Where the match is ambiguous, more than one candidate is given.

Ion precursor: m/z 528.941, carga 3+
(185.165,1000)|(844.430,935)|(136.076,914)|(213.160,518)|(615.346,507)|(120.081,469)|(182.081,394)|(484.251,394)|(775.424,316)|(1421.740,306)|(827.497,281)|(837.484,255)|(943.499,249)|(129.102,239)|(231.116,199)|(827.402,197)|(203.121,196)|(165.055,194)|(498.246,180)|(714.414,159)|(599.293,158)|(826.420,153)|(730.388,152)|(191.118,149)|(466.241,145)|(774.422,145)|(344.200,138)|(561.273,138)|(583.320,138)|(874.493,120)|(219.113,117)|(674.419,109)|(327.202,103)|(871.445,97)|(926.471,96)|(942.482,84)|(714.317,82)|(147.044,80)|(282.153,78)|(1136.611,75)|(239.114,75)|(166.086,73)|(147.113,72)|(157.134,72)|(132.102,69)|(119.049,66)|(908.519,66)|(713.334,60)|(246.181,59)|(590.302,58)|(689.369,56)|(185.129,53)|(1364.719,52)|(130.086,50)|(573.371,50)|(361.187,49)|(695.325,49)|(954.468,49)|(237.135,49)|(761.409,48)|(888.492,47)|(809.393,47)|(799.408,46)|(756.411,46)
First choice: YGDLNGKEYWLVK
Chance of being right: 90%
Mods: none
Theoretical neutral mass: 1583.7984 Da
Matched intensity: 15%
Protein's organism: Homo sapiens
Ions assigned: y1-H2O 129.102, y1-NH3 130.086, immonium Y 136.076, y1 147.113, y2 246.181, y9 1136.611, y11 1364.719, y12 1421.740
Apparently also in the isolation window: IVNFVHTNL [z=2] - y1 132.102, b2 213.160, b3 327.202, y4 484.251, y5 583.320, y6 730.388, y7 844.430, y8 943.499

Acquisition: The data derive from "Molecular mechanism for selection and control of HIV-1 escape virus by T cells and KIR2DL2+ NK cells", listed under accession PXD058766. The study covers Homo sapiens and Human immunodeficiency virus 1. Conditions of this sample: strain: CD4.221-C*12:02; material: B lymphoblastoid cells; treatment: HIV-1 NL4-3 PolV472A infection; genotype: virus Pol V472A mutant; time: 3 days post infection; extract: HLA class I peptides (W6/32 immunoprecipitation); fraction: odd fraction pool. The peptides were measured without protease digestion. The mass spectrometer used for acquisition was Q Exactive HF.